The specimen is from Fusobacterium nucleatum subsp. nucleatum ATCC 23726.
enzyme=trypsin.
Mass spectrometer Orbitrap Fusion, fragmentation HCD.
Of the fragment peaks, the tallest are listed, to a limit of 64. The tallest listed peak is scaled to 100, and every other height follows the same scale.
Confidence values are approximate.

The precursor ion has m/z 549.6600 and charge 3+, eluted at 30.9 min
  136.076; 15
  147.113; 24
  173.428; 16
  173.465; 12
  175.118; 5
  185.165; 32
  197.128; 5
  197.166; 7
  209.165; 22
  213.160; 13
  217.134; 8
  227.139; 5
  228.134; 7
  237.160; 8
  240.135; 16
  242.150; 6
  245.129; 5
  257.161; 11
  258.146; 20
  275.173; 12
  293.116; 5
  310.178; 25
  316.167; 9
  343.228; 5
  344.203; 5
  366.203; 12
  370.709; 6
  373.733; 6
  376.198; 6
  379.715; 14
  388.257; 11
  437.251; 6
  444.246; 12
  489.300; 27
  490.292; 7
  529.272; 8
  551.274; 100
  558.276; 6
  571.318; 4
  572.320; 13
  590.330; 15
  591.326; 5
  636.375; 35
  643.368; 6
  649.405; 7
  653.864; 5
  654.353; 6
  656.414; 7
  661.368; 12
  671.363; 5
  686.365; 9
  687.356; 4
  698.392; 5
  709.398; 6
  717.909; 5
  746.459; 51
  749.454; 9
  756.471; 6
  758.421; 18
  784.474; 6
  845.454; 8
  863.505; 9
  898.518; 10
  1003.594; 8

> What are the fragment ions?
147.113 (y1 +K); 275.173 (y2 +Q); 388.257 (y3 +L); 489.300 (y4 +T); 636.375 (y5 +F); 749.454 (y6 +L); 863.505 (y7 +N); 653.864 (y11++); 717.909 (y12++ +K); 213.160 (b2 +LV); 656.414 (b6); 784.474 (b7 +Q); 898.518 (b8 +N); 257.161 (y2-H2O); 258.146 (y2-NH3); 310.178 (y5-NH3++); 709.398 (y12-NH3++); 571.318 (b10-NH3++); 185.165 (a2); 316.167 (int PFA)

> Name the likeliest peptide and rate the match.
LVKPFAQNLFTLQK [0.99]

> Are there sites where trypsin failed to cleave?
Count: 0.

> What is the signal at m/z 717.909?
The peak at m/z 717.909 is y12++: the last 12 residues (KPFAQNLFTLQK), charge 2+.

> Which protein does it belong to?
Uncharacterized protein (HMPREF0397_0275, D5RAP0), residues 241 to 254.

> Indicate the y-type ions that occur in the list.
y1, y2, y3, y4, y5, y6, y7, y11 and y12.